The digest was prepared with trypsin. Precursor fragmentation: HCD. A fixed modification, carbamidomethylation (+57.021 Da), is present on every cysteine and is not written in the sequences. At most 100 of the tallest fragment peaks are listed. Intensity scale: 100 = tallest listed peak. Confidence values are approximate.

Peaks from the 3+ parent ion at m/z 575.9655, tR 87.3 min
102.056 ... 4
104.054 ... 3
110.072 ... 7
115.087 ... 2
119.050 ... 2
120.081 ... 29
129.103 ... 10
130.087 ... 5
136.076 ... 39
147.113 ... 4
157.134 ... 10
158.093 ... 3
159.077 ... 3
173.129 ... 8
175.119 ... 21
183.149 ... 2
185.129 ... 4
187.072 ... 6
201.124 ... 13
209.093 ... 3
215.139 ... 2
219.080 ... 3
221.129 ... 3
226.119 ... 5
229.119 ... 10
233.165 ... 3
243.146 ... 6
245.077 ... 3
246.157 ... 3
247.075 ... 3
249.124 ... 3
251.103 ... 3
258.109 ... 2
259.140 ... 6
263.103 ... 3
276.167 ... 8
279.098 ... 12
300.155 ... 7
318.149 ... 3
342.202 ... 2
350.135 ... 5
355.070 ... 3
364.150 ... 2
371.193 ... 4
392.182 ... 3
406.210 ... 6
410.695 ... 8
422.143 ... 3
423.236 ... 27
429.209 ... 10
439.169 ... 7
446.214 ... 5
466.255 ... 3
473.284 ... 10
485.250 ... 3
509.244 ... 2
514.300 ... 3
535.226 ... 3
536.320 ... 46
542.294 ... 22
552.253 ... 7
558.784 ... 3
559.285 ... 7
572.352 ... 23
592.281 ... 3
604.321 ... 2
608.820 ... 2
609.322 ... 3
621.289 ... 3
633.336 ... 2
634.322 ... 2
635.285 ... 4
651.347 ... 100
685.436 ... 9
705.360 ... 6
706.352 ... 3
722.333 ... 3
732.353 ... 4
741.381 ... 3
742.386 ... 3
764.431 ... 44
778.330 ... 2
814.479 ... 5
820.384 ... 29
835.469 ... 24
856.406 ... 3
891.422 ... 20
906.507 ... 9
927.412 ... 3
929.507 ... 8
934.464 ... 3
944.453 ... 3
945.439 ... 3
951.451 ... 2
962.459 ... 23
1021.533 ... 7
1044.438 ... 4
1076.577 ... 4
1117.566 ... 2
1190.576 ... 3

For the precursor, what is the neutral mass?
1724.875 Da, the result of (m/z minus 1.00728) times 3.

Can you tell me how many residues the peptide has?
Number of residues: 15.

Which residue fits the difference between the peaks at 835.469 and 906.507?
The two peaks differ by 71.038; this matches alanine (A), residue mass 71.037.

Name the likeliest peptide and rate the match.
NKGEIYDAAIDLFTR
Match confidence: 98%
Lower-ranked matches: none found

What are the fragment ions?
651.347: y5 | 536.320: y4 | 764.431: y6 | 136.076: Imm-Y | 120.081: Imm-F | 820.384: b7 | 423.236: y3 | 835.469: y7 | 962.459: b9 | 542.294: b5 | 175.119: y1 | 891.422: b8 | 201.124: ID-CO internal | 279.098: YD internal | 429.209: b4 | 157.134: AI-CO internal | 229.119: ID internal | 906.507: y8 | 410.695: b7^2 | 276.167: y2 | 1021.533: y9 | 300.155: GEI internal | 187.072: GE internal | 243.146: b2 | 705.360: b6 | 259.140: y2-NH3 | 406.210: y3-NH3 | 350.135: YDA internal | 226.119: b2-NH3 | 446.214: b8^2 | 185.129: AI internal | 371.193: DAAI internal | 102.056: Imm-E | 251.103: YD-CO internal | 158.093: y1-NH3 | 945.439: b9-NH3 | 249.124: FT internal | 514.300: a5 | 1190.576: b11 | 159.077: GE-CO internal | 392.182: IYD internal | 944.453: b9-H2O | 934.464: a9 | 221.129: FT-CO internal | 634.322: y5-NH3 | 258.109: DAA internal | 342.202: IDL internal | 633.336: y5-H2O
Apparently also in the isolation window: KYDVDTLDMVFLDHWKDR [z=4] - 604.321: y4 | 621.289: b5 | 722.333: b6 | 741.381: y5 | 856.406: y6